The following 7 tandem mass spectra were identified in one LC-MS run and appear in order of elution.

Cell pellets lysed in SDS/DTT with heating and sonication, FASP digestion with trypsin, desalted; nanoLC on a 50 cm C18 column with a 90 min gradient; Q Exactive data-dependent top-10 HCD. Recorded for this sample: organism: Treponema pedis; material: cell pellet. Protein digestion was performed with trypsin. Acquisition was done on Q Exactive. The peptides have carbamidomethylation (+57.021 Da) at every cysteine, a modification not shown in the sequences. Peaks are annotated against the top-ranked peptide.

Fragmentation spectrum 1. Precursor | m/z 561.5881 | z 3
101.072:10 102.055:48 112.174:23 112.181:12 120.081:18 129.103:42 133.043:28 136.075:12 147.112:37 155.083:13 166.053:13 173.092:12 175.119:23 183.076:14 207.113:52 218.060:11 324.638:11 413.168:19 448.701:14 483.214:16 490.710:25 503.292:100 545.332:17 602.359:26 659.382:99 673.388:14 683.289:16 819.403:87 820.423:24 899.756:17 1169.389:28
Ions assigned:
- 503.292: y4
- 659.382: y6
- 102.055: immonium E
- 133.043: immonium C(cam)
- 602.359: y5
- 175.119: y1
- 413.168: b4-NH3
- 483.214: b5-H2O
- 183.076: b2-NH3
- 173.092: int. TA
- 218.060: int. CG
- 101.072: a1
Match: QAETAM(+15.99)SECGVTLNR
Certainty: 0.90
Not ruled out: -
Mods: oxidation on M6
Intensity explained: 46%
Protein match: Serine hydroxymethyltransferase (glyA, S6A353)

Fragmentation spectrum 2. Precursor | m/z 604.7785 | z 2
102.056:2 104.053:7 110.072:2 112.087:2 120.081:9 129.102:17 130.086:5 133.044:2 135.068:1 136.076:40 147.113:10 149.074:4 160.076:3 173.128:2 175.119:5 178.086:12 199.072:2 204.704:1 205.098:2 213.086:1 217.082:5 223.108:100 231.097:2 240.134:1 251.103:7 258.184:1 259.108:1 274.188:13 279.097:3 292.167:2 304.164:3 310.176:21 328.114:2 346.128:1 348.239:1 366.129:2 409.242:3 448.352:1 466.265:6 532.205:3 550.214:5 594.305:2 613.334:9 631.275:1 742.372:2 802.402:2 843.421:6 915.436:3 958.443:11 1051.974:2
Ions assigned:
- 223.108: a2
- 136.076: immonium Y
- 310.176: y2
- 129.102: y1-H2O
- 958.443: y8
- 147.113: y1
- 120.081: immonium F
- 613.334: y5
- 251.103: b2
- 466.265: y4
- 843.421: y7
- 130.086: y1-NH3
- 217.082: int. DT
- 279.097: int. YD
- 304.164: int. FGV
- 409.242: y3
- 742.372: y6
- 205.098: int. FG
- 366.129: b3
- 231.097: int. TE
- 199.072: int. DT-H2O
- 292.167: y2-H2O
- 102.056: immonium E
- 213.086: int. TE-H2O
Match: SYDTEFGVYK
Certainty: 0.99
Not ruled out: -
Mods: none
Intensity explained: 77%
Protein match: ATPase AAA (TPE_1947, S6A4G5)

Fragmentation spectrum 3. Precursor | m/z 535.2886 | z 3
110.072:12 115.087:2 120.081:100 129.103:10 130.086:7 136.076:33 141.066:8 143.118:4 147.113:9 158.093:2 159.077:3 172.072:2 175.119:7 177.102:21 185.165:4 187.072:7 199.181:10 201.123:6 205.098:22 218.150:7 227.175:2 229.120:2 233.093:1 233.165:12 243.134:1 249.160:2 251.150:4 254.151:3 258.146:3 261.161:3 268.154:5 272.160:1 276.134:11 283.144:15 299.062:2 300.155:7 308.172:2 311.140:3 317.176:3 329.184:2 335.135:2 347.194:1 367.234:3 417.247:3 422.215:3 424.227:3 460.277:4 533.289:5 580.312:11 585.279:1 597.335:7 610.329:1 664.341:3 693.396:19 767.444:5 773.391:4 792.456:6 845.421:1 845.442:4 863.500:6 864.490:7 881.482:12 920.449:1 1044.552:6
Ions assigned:
- 120.081: immonium F
- 136.076: immonium Y
- 693.396: y6-NH3
- 283.144: int. FY-CO
- 110.072: immonium H
- 881.482: y8
- 233.165: int. IF-CO
- 580.312: y5-NH3
- 199.181: int. LI-CO
- 129.103: y1-H2O
- 147.113: y1
- 300.155: b3
- 218.150: y2
- 130.086: y1-NH3
- 597.335: y5
- 187.072: b2
- 201.123: y2-NH3
- 1044.552: y9
- 767.444: y7
- 460.277: y4
- 251.150: int. LH
- 159.077: a2
- 422.215: int. NGLH
- 261.161: int. IF
- 311.140: int. FY
- 424.227: int. IFY
- 229.120: int. DL
- 308.172: int. GLH
- 227.175: int. LI
- 329.184: y3-H2O
- 335.135: int. YNG
- 172.072: int. NG
- 243.134: int. LE
- 347.194: y3
- 272.160: a3
Match: ADLIFYNGLHLEAK
Certainty: 0.99
Not ruled out: -
Mods: none
Intensity explained: 69%
Protein match: Zinc ABC transporter periplasmic zinc-binding protein (troA, S6A9A4)

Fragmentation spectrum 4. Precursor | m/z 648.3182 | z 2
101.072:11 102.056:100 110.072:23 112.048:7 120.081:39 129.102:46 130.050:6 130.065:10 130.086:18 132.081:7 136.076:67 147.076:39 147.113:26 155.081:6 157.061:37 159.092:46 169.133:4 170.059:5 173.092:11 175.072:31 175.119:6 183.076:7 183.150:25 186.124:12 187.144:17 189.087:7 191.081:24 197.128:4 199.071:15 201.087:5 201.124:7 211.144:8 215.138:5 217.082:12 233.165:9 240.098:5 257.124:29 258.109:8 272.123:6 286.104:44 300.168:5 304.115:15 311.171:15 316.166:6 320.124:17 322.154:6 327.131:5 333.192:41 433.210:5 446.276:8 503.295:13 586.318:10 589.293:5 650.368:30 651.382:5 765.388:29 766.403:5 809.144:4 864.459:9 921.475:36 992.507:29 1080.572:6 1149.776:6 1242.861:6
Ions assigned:
- 102.056: immonium E
- 159.092: immonium W
- 129.102: y1-H2O
- 286.104: b3-H2O
- 333.192: y2
- 147.076: a2
- 120.081: immonium F
- 157.061: b2-H2O
- 921.475: y8
- 175.072: b2
- 650.368: y5
- 765.388: y6
- 992.507: y9
- 147.113: y1
- 130.086: y1-NH3
- 320.124: int. DFG
- 199.071: int. SE-H2O
- 304.115: b3
- 503.295: y4
- 217.082: int. SE
- 173.092: int. EA-CO
- 864.459: y7
- 446.276: y3
- 258.109: int. EAG
- 183.076: int. EA-H2O
- 189.087: int. SE-CO
- 272.123: int. GVD
- 316.166: y2-NH3
- 240.098: int. EAG-H2O
- 433.210: int. DFGL
- 201.087: int. EA
Match: SSEAGVDFGLWK
Certainty: 0.99
Not ruled out: -
Mods: none
Intensity explained: 67%
Protein match: TIGR02757 family protein (TPE_0576, S5ZKK0)

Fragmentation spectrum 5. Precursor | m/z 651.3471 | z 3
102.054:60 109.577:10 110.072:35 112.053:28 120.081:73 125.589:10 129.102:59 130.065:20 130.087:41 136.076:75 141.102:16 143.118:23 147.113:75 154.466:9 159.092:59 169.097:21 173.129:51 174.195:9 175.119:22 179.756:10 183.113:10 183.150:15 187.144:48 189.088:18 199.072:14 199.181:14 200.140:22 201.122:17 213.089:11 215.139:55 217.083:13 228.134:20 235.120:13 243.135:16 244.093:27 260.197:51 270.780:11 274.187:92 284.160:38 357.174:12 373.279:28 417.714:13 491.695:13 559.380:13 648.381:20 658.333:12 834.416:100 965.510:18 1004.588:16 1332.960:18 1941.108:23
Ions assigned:
- 147.113: y1
- 136.076: immonium Y
- 102.054: immonium E
- 129.102: y1-H2O
- 215.139: b2
- 260.197: y2
- 187.144: y3++
- 130.087: y1-NH3
- 284.160: b3-H2O
- 373.279: y3
- 559.380: y5
- 658.333: b6
- 357.174: int. IEN
Match: ITSIENLSEENYSVILK
Certainty: 0.90
Not ruled out: -
Mods: none
Intensity explained: 38%
Protein match: Outer membrane efflux protein (TPE_0412, S5ZY33)

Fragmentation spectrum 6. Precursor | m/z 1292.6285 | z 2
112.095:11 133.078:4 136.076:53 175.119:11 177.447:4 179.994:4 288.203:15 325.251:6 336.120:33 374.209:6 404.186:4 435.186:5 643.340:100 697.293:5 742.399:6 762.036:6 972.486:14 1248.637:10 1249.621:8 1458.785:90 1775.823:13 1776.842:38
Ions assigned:
- 643.340: y5
- 1458.785: y12
- 136.076: immonium Y
- 336.120: b3
- 288.203: y2
- 972.486: y8
- 175.119: y1
- 1248.637: y10
- 374.209: int. PIY
- 742.399: y6
- 435.186: b4
Match: DGYVNFISDDPIYIETVPEEIR
Certainty: 0.90
Not ruled out: -
Mods: none
Intensity explained: 77%
Protein match: Lipoprotein (TPE_1058, S6A8B8)

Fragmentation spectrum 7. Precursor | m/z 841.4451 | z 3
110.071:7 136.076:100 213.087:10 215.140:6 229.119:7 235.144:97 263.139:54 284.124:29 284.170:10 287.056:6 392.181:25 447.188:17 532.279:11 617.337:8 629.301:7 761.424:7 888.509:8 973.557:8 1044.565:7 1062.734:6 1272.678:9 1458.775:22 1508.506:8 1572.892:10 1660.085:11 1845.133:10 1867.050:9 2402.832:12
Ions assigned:
- 136.076: immonium Y
- 235.144: a2
- 263.139: b2
- 284.124: int. PDA
- 392.181: b3
- 1458.775: y14
- 447.188: int. PDAY
- 213.087: int. PD
- 284.170: y2
- 1272.678: y12
- 617.337: y5
- 973.557: y9
- 110.071: immonium H
- 1044.565: y10
- 229.119: int. VE
- 215.140: int. LT
Match: YVELPDAYLSVVEALTAAGIYHK
Certainty: 0.90
Not ruled out: -
Mods: none
Intensity explained: 80%
Protein match: CTP synthase (pyrG, S5ZJN6)